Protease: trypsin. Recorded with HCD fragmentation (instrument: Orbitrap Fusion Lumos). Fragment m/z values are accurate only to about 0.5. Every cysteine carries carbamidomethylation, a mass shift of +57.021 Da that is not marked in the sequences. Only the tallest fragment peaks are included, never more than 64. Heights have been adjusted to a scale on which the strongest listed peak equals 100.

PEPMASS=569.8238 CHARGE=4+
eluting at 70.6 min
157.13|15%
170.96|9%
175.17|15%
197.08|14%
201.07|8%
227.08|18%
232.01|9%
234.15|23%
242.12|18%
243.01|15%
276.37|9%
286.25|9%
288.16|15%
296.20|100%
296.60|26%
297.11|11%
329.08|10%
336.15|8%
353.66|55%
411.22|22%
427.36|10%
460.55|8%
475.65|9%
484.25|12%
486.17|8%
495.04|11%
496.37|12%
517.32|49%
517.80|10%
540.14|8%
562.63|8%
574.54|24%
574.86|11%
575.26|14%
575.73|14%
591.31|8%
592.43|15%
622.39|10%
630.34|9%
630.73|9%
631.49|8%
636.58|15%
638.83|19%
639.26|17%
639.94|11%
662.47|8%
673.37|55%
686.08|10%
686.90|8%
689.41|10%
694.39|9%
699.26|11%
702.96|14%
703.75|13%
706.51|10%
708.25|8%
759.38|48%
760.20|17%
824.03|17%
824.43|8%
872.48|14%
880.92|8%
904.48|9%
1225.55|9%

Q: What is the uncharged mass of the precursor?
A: Take the m/z, subtract 1.00728, multiply what remains by 4, and you get 2275.266 Da.

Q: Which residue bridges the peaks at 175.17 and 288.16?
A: Gap of 112.99 observed, consistent with residue mass 113.08 for leucine or isoleucine (L/I).

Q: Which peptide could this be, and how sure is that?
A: KLQFLELQKDLVDDFRIR
Assignment confidence: 99%

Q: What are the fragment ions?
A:
175.17  y_1
288.16  y_2
591.31  y_4
296.20  y_4++
353.66  y_5++
411.22  y_6++
575.26  y_9++
638.83  y_10++
702.96  y_11++
824.03  y_13++
880.92  y_14++
636.58  y_15+++
242.12  b_2
517.32  b_4
630.34  b_5
872.48  b_7
622.39  b_10++
562.63  b_14+++
759.38  b_6 or y_12++

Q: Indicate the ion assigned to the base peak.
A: Identity of m/z 296.20: y_4++ - the last 4 residues (FRIR), charge 2+.

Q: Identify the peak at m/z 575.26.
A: That peak, m/z 575.26, is y_9++: the last 9 residues (DLVDDFRIR), charge 2+.